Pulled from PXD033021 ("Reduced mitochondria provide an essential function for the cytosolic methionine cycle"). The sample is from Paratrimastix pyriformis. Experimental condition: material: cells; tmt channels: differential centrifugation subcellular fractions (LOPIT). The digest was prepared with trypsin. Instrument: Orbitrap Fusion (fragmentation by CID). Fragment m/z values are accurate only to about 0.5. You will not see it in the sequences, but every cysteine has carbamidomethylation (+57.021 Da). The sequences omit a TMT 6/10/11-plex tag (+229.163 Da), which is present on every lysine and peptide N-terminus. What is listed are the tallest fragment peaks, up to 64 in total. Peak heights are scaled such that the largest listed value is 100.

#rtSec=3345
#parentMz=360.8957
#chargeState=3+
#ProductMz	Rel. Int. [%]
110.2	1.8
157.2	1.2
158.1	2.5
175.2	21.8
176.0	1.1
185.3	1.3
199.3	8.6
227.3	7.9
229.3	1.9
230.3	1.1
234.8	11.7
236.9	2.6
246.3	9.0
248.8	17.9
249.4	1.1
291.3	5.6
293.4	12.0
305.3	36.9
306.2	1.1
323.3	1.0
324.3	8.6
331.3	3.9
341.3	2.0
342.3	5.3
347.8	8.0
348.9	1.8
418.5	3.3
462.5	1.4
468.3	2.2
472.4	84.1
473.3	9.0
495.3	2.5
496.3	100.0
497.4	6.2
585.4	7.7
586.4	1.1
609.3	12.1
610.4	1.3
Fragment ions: 175.2 [y1] | 158.1 [y1-NH3] | 341.3 [y3-H2O] | 342.3 [y3-NH3] | 305.3 [y5++ or b3++] | 472.4 [y4 or b2] | 609.3 [y5 or b3]
Best hit: LEHLALR
Certainty: moderate, 75%
Observed mass: 1079.665 Da